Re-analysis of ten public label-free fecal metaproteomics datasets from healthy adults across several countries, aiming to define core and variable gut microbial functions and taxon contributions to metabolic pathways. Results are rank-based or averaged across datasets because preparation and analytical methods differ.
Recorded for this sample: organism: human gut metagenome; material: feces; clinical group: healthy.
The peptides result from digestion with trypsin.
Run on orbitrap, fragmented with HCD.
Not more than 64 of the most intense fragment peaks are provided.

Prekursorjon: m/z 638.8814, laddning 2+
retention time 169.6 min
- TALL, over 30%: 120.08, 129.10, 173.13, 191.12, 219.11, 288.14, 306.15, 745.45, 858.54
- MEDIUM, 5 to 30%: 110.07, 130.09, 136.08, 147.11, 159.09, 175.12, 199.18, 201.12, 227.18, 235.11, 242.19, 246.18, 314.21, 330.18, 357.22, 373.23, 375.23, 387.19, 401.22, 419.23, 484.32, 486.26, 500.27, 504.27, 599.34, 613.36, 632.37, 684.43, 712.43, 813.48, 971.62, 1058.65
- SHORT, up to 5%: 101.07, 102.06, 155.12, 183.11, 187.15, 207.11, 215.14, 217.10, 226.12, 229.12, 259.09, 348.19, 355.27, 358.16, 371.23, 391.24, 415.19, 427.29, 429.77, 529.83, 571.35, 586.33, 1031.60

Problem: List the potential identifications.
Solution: AFSILLKEEVK
Probability correct: 99%

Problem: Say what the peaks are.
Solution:
- imm(E), 102.06
- imm(F), 120.08
- y(1)-H2O, 129.10
- y(1)-NH3, 130.09
- y(1), 147.11
- internal SI-CO, 173.13
- internal SI-H2O, 183.11
- a(2), 191.12
- internal IL-CO, 199.18
- internal SI, 201.12
- internal FS-CO, 207.11
- internal FS-H2O, 217.10
- b(2), 219.11
- internal IL, 227.18
- internal EV, 229.12
- internal FS, 235.11
- internal LK, 242.19
- y(2), 246.18
- internal EE, 259.09
- b(3)-H2O, 288.14
- b(3), 306.15
- internal SIL, 314.21
- internal FSI-H2O, 330.18
- internal FSI, 348.19
- internal LLK, 355.27
- y(3)-H2O, 357.22
- internal EEV, 358.16
- internal LKE, 371.23
- y(6)++, 373.23
- y(3), 375.23
- internal KEE, 387.19
- a(4), 391.24
- b(4)-H2O, 401.22
- b(4), 419.23
- internal SILL, 427.29
- y(7)++, 429.77
- internal LLKE, 484.32
- y(4)-H2O, 486.26
- internal LKEE, 500.27
- y(4), 504.27
- y(9)++, 529.83
- y(5), 632.37
- y(6), 745.45
- y(7), 858.54
- y(8), 971.62
- y(9), 1058.65

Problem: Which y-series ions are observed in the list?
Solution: y1, y2, y3, y4, y5, y6, y7, y8 and y9.

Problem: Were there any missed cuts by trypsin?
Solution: Uncut after K7; total 1.

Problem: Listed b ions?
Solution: b2, b3 and b4.

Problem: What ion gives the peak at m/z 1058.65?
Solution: The peak at m/z 1058.65 is the ion y(9), which here means the last 9 residues (SILLKEEVK), charge 1+.